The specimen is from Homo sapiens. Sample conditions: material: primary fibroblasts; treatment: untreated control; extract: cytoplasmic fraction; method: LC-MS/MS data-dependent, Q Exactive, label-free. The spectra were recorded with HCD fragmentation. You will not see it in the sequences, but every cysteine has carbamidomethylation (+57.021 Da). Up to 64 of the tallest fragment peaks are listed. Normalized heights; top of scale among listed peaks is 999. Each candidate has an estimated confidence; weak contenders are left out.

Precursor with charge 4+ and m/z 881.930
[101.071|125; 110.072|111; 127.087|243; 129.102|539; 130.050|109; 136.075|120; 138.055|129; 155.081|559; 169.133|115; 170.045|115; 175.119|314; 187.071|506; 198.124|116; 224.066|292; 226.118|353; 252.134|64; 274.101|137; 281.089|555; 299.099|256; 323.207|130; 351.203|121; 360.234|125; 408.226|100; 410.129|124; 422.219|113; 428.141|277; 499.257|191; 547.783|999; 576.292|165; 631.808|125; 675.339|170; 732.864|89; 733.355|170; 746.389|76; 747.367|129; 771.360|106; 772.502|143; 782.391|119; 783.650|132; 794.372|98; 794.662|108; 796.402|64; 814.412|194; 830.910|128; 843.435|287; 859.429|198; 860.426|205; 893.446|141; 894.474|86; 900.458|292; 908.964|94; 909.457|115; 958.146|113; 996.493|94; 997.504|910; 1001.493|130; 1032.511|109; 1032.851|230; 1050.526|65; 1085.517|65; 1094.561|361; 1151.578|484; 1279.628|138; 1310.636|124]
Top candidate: (ac)-NSGEPGAPGSKGDTGAKGEPGPVGVQGPPGPAGEEGKR, 90%
PTMs: acetylation on the N-terminus; Formula: C147H234N46O55; Matched intensity: 46%; Bond coverage: 12 of 37; From protein: Collagen alpha-1(I) chain (COL1A1, P02452); Protein positions: 432-469; Measured neutral mass: 3523.691 Da; Stretches of unproven order: N1-E4, P5-A16, K17-V25, G33-E35, G36-K37
Labelled peaks:
imm Q: 101.071
y1: 175.119
int(PGA): 226.118
int(PGP): 252.134
int(SGE): 274.101
int(PGPV): 351.203
y3: 360.234
int(PGPVG): 408.226
y8++: 422.219
y10++: 499.257
y11++: 547.783
y12++: 576.292
y13-NH3++: 631.808
y6: 675.339
y7: 746.389
y8: 843.435
y9: 900.458
y10: 997.504
y34+++: 1032.511
y34+++ M+1: 1032.851
y22++: 1050.526
y11: 1094.561
y12: 1151.578
y13: 1279.628